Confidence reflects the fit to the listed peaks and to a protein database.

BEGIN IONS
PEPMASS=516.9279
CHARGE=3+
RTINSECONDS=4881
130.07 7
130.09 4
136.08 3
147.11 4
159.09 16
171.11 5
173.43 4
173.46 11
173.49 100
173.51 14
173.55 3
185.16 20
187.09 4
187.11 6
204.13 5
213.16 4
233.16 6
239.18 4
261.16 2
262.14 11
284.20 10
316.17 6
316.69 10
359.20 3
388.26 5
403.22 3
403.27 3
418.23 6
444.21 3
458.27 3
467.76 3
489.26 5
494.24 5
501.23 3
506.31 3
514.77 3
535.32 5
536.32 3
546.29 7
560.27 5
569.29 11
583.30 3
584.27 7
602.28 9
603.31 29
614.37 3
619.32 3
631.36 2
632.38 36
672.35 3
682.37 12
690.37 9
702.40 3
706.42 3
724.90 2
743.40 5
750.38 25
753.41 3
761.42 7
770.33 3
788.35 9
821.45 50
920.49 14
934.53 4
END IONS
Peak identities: y1 +K (147.11), y2 +G (204.13), y4 +AL (388.26), y5 +F (535.32), y6 +P (632.38), y6^2 (316.69), y7 +E (761.42), b4 (444.21), b5 +G (501.23), b6 +T (602.28), b7 +W (788.35), y1-17 (130.09), y2-17 (187.11), y7-18 (743.40), b6-18 (584.27), int(PFA) (316.17), immonium W (159.09)
Best match: K[Carboxymethyl]AADGTWEPFALGK (75%)

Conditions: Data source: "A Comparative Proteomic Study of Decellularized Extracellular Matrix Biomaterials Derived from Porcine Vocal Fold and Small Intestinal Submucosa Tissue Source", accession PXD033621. The analysed material came from Sus scrofa. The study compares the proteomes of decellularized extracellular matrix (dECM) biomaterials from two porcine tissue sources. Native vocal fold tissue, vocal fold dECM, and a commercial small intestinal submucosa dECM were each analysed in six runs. Conditions of this sample: material: vocal fold; treatment: native (not decellularized). The proteins had been digested by trypsin. The peptides were measured on Orbitrap Fusion.